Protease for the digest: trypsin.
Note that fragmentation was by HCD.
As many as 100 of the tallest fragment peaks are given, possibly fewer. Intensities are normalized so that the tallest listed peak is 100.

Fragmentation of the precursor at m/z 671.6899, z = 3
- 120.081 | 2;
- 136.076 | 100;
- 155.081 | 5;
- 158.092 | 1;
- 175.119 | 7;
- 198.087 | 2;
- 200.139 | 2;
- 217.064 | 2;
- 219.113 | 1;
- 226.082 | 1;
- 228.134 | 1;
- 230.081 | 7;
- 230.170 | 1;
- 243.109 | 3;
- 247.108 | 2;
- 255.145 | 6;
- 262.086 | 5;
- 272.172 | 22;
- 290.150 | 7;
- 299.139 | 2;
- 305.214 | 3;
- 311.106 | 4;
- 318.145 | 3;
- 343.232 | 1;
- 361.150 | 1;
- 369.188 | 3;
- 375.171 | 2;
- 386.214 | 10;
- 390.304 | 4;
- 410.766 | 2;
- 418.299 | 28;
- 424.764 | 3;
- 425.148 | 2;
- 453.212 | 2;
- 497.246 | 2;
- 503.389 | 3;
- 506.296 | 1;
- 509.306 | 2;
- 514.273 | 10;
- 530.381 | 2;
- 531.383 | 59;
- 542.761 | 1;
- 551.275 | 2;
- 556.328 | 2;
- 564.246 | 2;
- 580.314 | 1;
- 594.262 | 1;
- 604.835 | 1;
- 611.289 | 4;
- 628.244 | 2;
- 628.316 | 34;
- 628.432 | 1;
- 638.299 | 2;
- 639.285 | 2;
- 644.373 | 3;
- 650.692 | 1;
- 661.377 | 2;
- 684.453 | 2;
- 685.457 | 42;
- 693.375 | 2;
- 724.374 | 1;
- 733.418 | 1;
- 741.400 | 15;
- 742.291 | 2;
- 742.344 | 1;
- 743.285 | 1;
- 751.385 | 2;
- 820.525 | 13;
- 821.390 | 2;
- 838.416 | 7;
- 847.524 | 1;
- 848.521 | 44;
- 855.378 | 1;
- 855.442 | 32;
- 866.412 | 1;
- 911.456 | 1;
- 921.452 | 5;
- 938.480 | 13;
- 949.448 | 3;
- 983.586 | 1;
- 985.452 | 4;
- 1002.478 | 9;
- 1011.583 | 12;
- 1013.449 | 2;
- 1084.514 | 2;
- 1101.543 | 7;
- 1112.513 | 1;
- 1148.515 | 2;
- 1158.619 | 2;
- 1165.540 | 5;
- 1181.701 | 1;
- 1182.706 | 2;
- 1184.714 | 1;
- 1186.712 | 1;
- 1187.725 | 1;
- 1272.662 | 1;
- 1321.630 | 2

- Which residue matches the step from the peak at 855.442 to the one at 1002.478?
  The residue mass of methionine (M) with oxidation is 147.035, which matches the gap of 147.036.

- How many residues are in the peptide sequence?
  Residue count: 14.

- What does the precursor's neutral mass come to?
  Neutral mass = 3 × (m/z − 1.00728) = 2012.048 Da.

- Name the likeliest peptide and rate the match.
  [TMTpro]-LLPGYYM[Oxidation]NLNQNPR (high, 99%)

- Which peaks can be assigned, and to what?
  imm. Y 136.076; int(PG) 155.081; y1-NH3 158.092; y1 175.119; int(NL-CO) 200.139; int(NL) 228.134; int(NQ) 243.109; y2-NH3 255.145; int(M[Oxidation]N) 262.086; y2 272.172; intact tag 305.214; int(YM[Oxidation]) 311.106; int(PGY) 318.145; y3-NH3 369.188; int(M[Oxidation]NL) 375.171; y3 386.214; a1 390.304; b1 418.299; int(YM[Oxidation]N) 425.148; y4-NH3 497.246; a2 503.389; y4 514.273; b2 531.383; y5-NH3 611.289; int(PGYYM[Oxidation]) 628.244; y5 628.316; b3 628.432; b4 685.457; y6-NH3 724.374; y6 741.400; int(PGYYM[Oxidation]N) 742.291; a5 820.525; y7-NH3 838.416; b5 848.521; y7 855.442; y8-CH4SO 938.480; a6 983.586; y8-NH3 985.452; y8 1002.478; b6 1011.583; y9-CH4SO 1101.543; y9-NH3 1148.515; b7 1158.619; y9 1165.540; b8 1272.662; y11-CH4SO 1321.630

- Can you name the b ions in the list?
  b1, b2, b3, b4, b5, b6, b7 and b8.